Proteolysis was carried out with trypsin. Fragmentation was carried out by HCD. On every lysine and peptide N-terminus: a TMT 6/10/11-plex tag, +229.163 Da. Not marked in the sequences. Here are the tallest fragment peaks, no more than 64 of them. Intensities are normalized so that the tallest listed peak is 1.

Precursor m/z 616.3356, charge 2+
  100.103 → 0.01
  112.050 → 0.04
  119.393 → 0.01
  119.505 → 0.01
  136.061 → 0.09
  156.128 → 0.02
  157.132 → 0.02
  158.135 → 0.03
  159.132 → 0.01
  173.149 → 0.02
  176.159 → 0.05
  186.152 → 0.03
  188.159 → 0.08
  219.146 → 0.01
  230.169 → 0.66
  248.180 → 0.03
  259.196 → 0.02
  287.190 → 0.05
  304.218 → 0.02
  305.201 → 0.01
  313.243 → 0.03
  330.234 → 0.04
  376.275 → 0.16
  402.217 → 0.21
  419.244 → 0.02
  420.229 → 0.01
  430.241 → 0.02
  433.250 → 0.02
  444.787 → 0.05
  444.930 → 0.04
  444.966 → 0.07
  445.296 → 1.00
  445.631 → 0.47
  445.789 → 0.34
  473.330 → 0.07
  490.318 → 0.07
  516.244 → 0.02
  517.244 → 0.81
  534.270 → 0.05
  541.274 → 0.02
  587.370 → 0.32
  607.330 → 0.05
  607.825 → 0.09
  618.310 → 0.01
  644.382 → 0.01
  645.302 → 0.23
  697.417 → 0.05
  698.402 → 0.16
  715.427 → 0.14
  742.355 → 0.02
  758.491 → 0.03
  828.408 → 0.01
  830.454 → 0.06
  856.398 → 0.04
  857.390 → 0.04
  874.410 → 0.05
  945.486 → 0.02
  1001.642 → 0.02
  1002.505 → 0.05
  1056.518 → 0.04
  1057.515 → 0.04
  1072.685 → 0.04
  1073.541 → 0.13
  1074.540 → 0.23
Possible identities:
* GDDQPNK | 0.90
PTMs: only the fixed ones
Elemental formula: C46[13C]8H88N12[15N]2O18
Monoisotopic mass: 1230.6610 Da
Cleavages seen: 6 of 6
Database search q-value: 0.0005
Stretches of unproven order: none
Annotated peaks:
- b3, 517.244
- cleaved tag, 230.169
- y3, 587.370
- b4, 645.302
- b2, 402.217
- y1, 376.275
- y4-NH3, 698.402
- y4, 715.427
- prec-NH3++, 607.825
- y2, 490.318
- y5, 830.454
- y4-H2O, 697.417
- prec-H2O++, 607.330
- b1, 287.190
- b6, 856.398
- a1, 259.196
- y6, 945.486
- b5, 742.355
- a6, 828.408